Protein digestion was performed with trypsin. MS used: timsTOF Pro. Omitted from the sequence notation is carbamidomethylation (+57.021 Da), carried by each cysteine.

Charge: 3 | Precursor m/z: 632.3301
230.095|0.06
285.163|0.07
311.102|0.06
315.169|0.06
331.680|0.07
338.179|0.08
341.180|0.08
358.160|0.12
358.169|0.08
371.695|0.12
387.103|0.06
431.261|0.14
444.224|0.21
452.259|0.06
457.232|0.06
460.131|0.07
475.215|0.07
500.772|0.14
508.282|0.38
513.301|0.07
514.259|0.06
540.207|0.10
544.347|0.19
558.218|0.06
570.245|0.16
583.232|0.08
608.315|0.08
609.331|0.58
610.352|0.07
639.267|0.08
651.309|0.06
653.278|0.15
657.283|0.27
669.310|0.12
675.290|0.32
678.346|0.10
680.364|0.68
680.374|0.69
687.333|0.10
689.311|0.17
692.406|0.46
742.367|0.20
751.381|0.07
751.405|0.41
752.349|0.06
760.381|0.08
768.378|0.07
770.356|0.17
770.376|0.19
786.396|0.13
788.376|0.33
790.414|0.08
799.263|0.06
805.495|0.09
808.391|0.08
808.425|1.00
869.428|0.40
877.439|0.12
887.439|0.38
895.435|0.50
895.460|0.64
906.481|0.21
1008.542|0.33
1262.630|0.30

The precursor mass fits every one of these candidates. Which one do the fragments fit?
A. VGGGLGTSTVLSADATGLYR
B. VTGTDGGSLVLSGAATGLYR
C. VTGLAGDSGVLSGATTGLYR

VTGTDGGSLVLSGAATGLYR, candidate B. Matching the b and y ions to the spectrum gives 4 for A, 11 for B and 3 for C.

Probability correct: 99%
Marked peaks:
y6-H2O 2+: 331.680
y2: 338.179
b4-H2O: 341.180
y4: 508.282
b7-H2O: 570.245
y5: 609.331
b8-H2O: 657.283
b8: 675.290
y6: 680.374
y7: 751.405
y16-NH3 2+: 760.381
b9-H2O: 770.376
b9: 788.376
y8-H2O: 790.414
y8: 808.425
b10-H2O: 869.428
y9-H2O: 877.439
b10: 887.439
y9: 895.460
y10: 1008.542